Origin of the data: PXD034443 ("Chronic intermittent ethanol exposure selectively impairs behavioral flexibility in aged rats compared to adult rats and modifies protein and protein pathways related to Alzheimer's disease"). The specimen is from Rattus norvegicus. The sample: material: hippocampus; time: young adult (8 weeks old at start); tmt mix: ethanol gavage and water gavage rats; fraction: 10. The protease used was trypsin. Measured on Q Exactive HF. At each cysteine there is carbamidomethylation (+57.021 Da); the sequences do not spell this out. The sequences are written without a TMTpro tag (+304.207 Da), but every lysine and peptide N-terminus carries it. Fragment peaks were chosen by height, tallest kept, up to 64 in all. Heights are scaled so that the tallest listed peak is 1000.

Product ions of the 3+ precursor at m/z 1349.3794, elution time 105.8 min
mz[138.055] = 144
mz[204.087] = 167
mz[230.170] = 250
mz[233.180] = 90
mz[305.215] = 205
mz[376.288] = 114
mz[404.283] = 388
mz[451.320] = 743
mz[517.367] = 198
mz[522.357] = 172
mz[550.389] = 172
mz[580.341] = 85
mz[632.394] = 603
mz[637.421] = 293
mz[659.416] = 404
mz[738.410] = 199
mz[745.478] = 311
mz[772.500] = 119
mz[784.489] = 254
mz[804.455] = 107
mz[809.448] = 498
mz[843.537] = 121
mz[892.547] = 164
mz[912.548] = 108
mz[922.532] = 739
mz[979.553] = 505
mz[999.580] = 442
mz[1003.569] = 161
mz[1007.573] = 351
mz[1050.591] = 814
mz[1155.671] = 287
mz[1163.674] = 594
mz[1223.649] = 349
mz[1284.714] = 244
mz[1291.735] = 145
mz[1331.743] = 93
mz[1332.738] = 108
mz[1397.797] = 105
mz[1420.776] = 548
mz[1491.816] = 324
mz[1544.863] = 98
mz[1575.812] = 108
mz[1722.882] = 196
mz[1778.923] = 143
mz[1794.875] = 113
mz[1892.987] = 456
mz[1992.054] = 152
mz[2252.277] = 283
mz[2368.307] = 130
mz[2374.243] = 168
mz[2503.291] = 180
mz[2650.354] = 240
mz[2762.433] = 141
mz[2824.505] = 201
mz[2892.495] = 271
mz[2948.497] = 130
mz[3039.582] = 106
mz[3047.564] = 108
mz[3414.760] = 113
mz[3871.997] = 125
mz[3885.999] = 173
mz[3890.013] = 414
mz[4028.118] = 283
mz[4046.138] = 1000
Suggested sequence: FQSAAIGALQEASEAYLVGLFEDTNLCAIHAK
Confidence in the match: 0.99
Modified residues: only the fixed ones; Chemical formula: C169[13C]14H287N41[15N]4O55S; Theoretical neutral mass: 4045.1116 Da; Precursor mass error: +1.2 ppm; Bond coverage: 22 of 31; Neutral mass: 4045.116 Da; Residues whose order the peaks leave open: F1-Q2, S3-A4, S13-A15, Y16-L17, G19-L20, E22-D23, T24-L26
Peak labels:
cleaved tag: 305.215
y1: 451.320
y2: 522.357
b2: 580.341
y3: 659.416
b4: 738.410
y4: 772.500
b5: 809.448
y5: 843.537
b6: 922.532
b7: 979.553
y6: 1003.569
b8: 1050.591
b9: 1163.674
b10: 1291.735
y9: 1331.743
y9 isotope: 1332.738
b11: 1420.776
b12: 1491.816
y11: 1575.812
y12: 1722.882
b15: 1778.923
y14: 1892.987
y15: 1992.054
p: 4046.138